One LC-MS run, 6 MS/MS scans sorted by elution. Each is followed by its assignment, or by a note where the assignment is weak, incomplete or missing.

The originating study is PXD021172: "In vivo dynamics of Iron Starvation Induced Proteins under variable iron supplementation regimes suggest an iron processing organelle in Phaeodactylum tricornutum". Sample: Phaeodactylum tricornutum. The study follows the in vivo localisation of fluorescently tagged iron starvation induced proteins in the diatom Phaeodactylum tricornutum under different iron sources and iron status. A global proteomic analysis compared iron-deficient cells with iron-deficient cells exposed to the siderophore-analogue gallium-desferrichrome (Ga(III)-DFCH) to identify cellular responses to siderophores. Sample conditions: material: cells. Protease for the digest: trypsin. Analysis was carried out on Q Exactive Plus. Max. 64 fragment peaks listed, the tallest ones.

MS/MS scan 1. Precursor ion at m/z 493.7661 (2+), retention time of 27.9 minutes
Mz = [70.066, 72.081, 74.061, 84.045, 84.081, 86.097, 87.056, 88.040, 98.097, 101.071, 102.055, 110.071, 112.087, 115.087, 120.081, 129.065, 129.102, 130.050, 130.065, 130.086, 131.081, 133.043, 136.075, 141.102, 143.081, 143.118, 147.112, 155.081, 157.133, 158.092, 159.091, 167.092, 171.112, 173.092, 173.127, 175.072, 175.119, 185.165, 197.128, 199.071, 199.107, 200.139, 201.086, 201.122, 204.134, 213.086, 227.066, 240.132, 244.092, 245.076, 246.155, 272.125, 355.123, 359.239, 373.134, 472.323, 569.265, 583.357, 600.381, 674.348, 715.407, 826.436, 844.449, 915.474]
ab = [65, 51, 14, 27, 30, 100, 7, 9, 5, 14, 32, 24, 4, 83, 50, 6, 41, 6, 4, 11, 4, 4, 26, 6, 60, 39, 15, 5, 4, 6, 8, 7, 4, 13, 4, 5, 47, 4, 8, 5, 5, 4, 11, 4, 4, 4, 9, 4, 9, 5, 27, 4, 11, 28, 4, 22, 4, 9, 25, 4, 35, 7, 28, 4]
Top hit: AAQ[+0.9840]DQLLAR [99%]
Annotation: imm(L/I) at 86.097 | a2 at 115.087 | b2 at 143.081 | y1 at 175.119 | y6 at 715.407 | y3 at 359.239 | y7 at 844.449 | imm(Q-NH3) at 84.045 | y2 at 246.155 | y5 at 600.381 | y4 at 472.323 | imm(Q) at 101.071 | internal-AQ[+0.9840]-CO at 173.092 | internal-AQ[+0.9840] at 201.086 | internal-DQ at 244.092 | imm(D) at 88.040 | y5-NH3 at 583.357 | y7-H2O at 826.436 | y1-NH3 at 158.092 | internal-Q[+0.9840]D at 245.076 | imm(R-NH3) at 112.087 | internal-Q[+0.9840]DQ at 373.134 | b3 at 272.125

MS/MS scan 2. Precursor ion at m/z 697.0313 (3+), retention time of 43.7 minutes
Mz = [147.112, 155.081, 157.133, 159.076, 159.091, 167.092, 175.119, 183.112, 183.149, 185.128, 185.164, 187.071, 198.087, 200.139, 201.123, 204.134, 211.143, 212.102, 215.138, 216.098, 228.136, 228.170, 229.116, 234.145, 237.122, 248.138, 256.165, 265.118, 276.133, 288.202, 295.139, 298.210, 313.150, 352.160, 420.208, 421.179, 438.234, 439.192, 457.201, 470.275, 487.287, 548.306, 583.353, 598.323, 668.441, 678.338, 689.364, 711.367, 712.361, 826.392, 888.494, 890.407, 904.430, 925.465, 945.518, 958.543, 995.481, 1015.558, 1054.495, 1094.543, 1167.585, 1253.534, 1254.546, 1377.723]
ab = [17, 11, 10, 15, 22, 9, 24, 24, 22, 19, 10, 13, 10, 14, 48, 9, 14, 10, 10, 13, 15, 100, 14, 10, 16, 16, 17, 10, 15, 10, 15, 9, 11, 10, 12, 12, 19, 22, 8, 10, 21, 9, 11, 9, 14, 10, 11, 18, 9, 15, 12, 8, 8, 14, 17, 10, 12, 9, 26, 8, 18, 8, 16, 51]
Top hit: [+57.0215]-VVSGPGGTPIIEVDYKGESK [70%]
Annotation: a2 at 228.170 | y12 at 1377.723 | y9 at 1054.495 | y10 at 1167.585 | y6 at 711.367 | b2 at 256.165 | y1 at 147.112 | y7 at 826.392 | y8 at 925.465 | internal-GGT at 216.098 | y4 at 420.208 | y12++ at 689.364 | internal-PGGT at 313.150 | y2 at 234.145 | internal-GPG at 212.102 | internal-GGT-H2O at 198.087 | b8 at 712.361 | y5 at 548.306

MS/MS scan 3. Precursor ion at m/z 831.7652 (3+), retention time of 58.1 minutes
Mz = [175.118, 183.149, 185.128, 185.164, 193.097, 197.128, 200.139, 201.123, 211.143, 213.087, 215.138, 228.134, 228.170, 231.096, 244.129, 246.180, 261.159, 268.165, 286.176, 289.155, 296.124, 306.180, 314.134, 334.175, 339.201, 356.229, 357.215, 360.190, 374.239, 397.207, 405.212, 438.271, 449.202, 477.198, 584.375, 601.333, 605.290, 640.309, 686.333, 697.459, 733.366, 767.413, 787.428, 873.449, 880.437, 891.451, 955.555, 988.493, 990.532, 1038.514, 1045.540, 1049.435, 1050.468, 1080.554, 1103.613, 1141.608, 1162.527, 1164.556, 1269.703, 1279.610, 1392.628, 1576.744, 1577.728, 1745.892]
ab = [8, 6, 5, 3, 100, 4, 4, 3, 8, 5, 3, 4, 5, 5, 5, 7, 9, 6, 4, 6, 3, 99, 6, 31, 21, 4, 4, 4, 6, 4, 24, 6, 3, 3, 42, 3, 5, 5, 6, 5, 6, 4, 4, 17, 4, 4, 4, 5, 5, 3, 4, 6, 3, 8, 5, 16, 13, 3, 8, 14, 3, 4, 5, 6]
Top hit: [+57.0215]-YLALTEPDTYKGEEEIPLQVK [70%]
Annotation: a1 at 193.097 | a2 at 306.180 | y5 at 584.375 | b2 at 334.175 | b3 at 405.212 | internal-PLQ at 339.201 | y15++ at 873.449 | y10 at 1141.608 | internal-IP at 211.143 | y11 at 1269.703 | y19++ at 1080.554 | y2 at 246.180 | y3 at 374.239 | y15 at 1745.892 | internal-ALT-H2O at 268.165 | internal-IP-CO at 183.149 | internal-PDT at 314.134 | internal-PLQV at 438.271 | internal-LA at 185.128 | internal-PDTYK at 605.290 | y17++ at 988.493 | internal-PD at 213.087 | y2-H2O at 228.170 | y6 at 697.459 | internal-TE at 231.096 | internal-ALT at 286.176 | y3-NH3 at 357.215 | internal-QV-CO at 200.139 | internal-LT-H2O at 197.128 | internal-QV at 228.134 | y3-H2O at 356.229 | y13++ at 767.413 | internal-LT at 215.138 | b5-H2O at 601.333 | internal-PDTY at 477.198 | internal-PDT-H2O at 296.124

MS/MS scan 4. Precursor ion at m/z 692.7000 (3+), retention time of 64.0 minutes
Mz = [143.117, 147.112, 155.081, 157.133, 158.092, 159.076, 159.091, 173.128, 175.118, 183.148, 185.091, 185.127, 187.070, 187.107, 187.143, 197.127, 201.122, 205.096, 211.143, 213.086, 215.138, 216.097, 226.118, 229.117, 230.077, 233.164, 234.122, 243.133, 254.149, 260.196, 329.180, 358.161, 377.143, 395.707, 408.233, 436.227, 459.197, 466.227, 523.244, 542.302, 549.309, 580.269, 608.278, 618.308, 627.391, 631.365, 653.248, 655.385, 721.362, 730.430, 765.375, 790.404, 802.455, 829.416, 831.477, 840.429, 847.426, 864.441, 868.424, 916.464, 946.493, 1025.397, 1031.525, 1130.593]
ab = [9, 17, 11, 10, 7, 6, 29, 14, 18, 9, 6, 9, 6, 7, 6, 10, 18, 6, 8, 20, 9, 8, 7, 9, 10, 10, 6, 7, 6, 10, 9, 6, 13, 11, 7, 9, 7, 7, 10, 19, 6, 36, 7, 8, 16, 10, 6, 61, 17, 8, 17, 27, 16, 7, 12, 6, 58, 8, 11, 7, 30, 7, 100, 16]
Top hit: [+57.0215]-RLTNIFGGDVVGPLGGGFDK [60%]
Annotation: b9 at 1031.525 | b5 at 655.385 | y9 at 847.426 | y6 at 580.269 | y10 at 946.493 | y8 at 790.404 | b4 at 542.302 | y1 at 147.112 | b10 at 1130.593 | a5 at 627.391 | b6 at 802.455 | internal-FGGD at 377.143 | y8++ at 395.707 | internal-GP at 155.081 | internal-GGD at 230.077 | internal-LT-H2O at 197.127 | y5 at 523.244 | internal-LTN at 329.180 | internal-PL-CO at 183.148 | internal-LT at 215.138 | internal-PL at 211.143 | internal-TN at 216.097 | y9-H2O at 829.416 | y4 at 466.227 | internal-LT-CO at 187.143 | internal-VGP at 254.149 | internal-FG at 205.096

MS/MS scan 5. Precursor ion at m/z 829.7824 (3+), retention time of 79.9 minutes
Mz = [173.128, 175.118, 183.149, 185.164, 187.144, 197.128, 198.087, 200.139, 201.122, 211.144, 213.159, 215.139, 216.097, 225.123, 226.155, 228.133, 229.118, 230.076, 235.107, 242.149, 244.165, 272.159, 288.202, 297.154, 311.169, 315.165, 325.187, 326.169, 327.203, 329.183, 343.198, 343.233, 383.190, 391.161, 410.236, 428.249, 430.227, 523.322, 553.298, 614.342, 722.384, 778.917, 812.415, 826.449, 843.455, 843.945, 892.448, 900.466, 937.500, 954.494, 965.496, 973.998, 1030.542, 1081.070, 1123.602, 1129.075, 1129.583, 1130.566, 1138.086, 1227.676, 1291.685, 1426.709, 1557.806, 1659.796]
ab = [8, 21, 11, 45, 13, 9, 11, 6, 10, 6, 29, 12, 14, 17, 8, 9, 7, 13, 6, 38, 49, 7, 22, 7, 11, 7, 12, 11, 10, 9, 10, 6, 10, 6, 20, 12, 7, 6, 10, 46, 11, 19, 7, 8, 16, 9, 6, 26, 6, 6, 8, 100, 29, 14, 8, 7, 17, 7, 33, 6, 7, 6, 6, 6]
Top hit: LQTLVDFLHQSGFSDTILQVPK isolated at M+1 [90%]
Annotation: y2 at 244.165 | b2 at 242.149 | y16-NH3++ at 900.466 | b2-NH3 at 225.123 | b3-H2O at 325.187 | b3-NH3 at 326.169 | b3 at 343.198 | y15-H2O++ at 826.449 | y2-H2O at 226.155 | y12 at 1291.685 | y3 at 343.233

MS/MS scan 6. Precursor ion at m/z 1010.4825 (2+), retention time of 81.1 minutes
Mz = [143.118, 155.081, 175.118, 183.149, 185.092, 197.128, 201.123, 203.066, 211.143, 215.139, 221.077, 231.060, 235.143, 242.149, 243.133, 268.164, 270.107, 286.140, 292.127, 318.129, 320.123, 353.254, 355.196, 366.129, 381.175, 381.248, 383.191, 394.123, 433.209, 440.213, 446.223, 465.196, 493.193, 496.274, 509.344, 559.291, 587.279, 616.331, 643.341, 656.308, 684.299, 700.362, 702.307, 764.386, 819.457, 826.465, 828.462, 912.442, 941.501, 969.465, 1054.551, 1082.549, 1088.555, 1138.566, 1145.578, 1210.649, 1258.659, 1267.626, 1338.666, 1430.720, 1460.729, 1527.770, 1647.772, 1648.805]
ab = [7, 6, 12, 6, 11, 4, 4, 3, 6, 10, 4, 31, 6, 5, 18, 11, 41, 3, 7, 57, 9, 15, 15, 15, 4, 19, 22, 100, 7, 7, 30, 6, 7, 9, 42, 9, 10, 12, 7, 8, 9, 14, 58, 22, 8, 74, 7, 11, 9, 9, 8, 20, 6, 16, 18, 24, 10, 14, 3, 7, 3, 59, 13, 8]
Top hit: DDYVPGDIGFDPLGLKPSD [50%]; or DDYVPGDLGFDPLGLKPSD [50%]
Annotation for the first candidate: b3 at 394.123 | y8 at 826.465 | y15 at 1527.770 | y3 at 318.129 | internal-PLGLK at 509.344 | internal-PGD at 270.107 | b2 at 231.060 | y4 at 446.223 | internal-PGDI at 383.191 | y15++ at 764.386 | internal-PLGL at 381.248 | y11 at 1145.578 | a3 at 366.129 | y6 at 616.331 | internal-PLG at 268.164 | internal-PS at 185.092 | internal-PGDIGF at 587.279 | y12 at 1258.659 | y9 at 941.501 | internal-GFD at 320.123 | y14 at 1430.720 | b4 at 493.193 | internal-PGDIG at 440.213 | internal-DIGF at 433.209 | internal-PL-CO at 183.149 | a4 at 465.196 | y10 at 1088.555 | internal-PG at 155.081 | internal-PL at 211.143 | y2 at 221.077 | internal-VP at 197.128 | a2 at 203.066 | internal-GDI at 286.140